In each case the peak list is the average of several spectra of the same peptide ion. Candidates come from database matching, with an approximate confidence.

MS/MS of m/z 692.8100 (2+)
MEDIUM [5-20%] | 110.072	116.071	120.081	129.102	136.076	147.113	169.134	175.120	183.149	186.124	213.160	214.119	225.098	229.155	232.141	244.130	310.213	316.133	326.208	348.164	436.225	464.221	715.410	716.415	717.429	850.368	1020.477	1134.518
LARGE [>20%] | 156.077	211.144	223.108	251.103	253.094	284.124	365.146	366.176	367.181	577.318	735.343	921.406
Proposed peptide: SYNVADPFSGDGR
Probability: 99%
Mods: none; Chemical formula: C59H85N17O22; Share of listed intensity explained: 47%; Cleavages seen: 7 of 12
Peak identities:
- 175.120: y1
- 232.141: y2
- 735.343: y7
- 850.368: y8
- 921.406: y9
- 1020.477: y10
- 1134.518: y11
- 251.103: b2
- 365.146: b3
- 223.108: a2
- 186.124: int. NV-CO
- 214.119: int. NV
- 284.124: int. ADP
- 120.081: immonium F
- 136.076: immonium Y

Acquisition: Sample species: Escherichia coli. MS2 fragmentation method: HCD.